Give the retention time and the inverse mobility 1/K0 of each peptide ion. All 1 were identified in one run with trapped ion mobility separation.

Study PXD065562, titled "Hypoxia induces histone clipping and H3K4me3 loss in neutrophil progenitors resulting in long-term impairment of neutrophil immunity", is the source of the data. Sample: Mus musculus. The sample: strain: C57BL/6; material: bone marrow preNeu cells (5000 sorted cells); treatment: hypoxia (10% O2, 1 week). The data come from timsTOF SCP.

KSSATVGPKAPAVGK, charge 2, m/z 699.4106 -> 1/K0 1.034, RT 13.1 min